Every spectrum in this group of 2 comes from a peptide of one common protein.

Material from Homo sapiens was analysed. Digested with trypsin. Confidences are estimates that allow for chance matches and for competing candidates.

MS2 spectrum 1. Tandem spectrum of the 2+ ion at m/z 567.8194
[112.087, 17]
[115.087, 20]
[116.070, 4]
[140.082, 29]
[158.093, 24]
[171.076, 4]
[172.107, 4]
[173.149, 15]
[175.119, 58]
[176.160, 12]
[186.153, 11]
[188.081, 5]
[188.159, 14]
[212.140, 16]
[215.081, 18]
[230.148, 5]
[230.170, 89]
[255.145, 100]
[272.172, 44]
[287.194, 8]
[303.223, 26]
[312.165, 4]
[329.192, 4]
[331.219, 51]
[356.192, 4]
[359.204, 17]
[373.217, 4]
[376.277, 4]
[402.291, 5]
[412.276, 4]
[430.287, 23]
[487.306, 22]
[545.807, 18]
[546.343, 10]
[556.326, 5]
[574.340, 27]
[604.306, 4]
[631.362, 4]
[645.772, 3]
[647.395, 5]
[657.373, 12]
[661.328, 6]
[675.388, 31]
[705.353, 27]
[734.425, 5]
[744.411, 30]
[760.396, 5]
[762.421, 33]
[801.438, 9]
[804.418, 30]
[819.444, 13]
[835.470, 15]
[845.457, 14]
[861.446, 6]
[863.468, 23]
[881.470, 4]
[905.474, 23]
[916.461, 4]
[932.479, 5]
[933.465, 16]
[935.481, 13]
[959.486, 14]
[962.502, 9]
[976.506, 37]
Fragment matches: {"y_1": 175.119, "y_2": 272.172, "y_3": 373.217, "y_7": 705.353, "y_8": 804.418, "b_1": 331.219, "b_2": 430.287, "b_3": 487.306, "b_4": 574.340, "b_5": 675.388, "b_6": 762.421, "b_7": 863.468, "y_1-NH3": 158.093, "y_2-NH3": 255.145, "y_3-NH3": 356.192, "b_2-H2O": 412.276, "b_4-H2O": 556.326, "b_5-H2O": 657.373, "b_6-H2O": 744.411, "b_7-H2O": 845.457, "a_1": 303.223, "a_2": 402.291, "a_4": 546.343, "a_5": 647.395, "a_6": 734.425, "a_7": 835.470, "imm(R-NH3)": 112.087, "cleaved tag": 230.170}
Assignment: [+229.1629]-TVGSTSTPR, secure

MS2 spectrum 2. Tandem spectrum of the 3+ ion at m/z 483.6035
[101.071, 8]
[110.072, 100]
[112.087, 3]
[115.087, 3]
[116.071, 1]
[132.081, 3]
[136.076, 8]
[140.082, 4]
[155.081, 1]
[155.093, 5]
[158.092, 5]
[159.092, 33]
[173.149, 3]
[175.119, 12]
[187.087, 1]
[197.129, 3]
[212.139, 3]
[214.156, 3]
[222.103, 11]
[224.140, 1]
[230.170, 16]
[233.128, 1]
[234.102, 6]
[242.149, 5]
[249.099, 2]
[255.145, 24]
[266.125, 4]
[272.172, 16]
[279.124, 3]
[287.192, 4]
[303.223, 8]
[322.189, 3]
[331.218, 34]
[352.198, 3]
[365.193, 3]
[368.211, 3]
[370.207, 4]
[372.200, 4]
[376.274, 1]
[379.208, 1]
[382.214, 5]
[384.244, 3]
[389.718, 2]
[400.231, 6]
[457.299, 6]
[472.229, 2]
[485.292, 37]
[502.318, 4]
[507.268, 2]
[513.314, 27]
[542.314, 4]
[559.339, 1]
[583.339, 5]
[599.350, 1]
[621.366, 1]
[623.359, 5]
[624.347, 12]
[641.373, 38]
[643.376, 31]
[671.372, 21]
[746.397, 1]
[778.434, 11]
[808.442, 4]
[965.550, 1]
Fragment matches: {"y_1": 175.119, "y_2": 272.172, "y_3": 400.231, "y_4": 513.314, "y_5": 641.373, "y_6": 778.434, "y_6(2+)": 389.718, "b_1": 331.218, "b_3": 485.292, "b_4": 671.372, "y_1-NH3": 158.092, "y_2-NH3": 255.145, "y_5-NH3": 624.347, "a_1": 303.223, "a_3": 457.299, "a_4": 643.376, "internal PG": 155.081, "internal QL-CO": 214.156, "internal QL": 242.149, "internal HQ": 266.125, "internal QLQ": 370.207, "internal HQL": 379.208, "internal HQLQ": 507.268, "imm(Q)": 101.071, "imm(H)": 110.072, "imm(R-NH3)": 112.087, "imm(W)": 159.092, "cleaved tag": 230.170}
Assignment: [+229.1629]-TPGWHQLQPR, secure

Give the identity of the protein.
Membrane-associated tyrosine- and threonine-specific cdc2-inhibitory kinase (PKMYT1, Q99640).

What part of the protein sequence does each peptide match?
TPGWHQLQPR (71-80), TVGSTSTPR (449-457).

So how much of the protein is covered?
Of 499 residues, they cover 19 (4%).